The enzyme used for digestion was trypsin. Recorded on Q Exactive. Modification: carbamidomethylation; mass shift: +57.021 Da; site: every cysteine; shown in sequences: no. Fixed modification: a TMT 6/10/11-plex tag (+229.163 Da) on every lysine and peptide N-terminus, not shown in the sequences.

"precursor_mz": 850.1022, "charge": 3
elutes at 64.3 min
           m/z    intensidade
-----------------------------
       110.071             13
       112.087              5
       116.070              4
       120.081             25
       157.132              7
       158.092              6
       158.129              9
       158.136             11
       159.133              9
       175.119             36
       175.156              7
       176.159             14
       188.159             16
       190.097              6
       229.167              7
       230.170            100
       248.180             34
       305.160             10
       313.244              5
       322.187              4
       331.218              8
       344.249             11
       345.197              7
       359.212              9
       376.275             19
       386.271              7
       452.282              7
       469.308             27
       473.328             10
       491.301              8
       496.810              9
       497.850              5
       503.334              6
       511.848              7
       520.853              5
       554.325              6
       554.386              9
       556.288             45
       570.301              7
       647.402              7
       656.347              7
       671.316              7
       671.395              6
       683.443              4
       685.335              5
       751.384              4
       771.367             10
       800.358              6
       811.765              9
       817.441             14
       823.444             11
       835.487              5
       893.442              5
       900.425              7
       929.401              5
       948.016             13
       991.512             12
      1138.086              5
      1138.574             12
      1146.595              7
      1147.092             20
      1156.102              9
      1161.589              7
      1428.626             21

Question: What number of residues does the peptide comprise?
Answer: The peptide is 17 residues long.

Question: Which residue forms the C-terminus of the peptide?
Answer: Arginine, R.

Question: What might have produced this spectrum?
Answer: RT(ph)PVKPSSVEEEDSFFR
Certainty: 0.98
Alternatives: none found

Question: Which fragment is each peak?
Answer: 175.119: y1 | 322.187: y2 | 556.288: y4 | 671.316: y5 | 800.358: y6 | 929.401: y7 | 1428.626: y12 | 893.442: y13++ | 991.512: y15++ | 386.271: b1 | 158.092: y1-NH3 | 305.160: y2-NH3 | 469.308: b2-H3PO4 | 511.848: b5-H3PO4++ | 647.402: b8-H3PO4++ | 948.016: b13-H3PO4++ | 817.441: parent-H3PO4+++ | 554.386: int PVK | 112.087: imm. R-NH3 | 120.081: imm. F | 230.170: cleaved tag

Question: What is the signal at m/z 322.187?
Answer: Ion y2 is the peak at m/z 322.187: the last 2 residues (FR), charge 1+.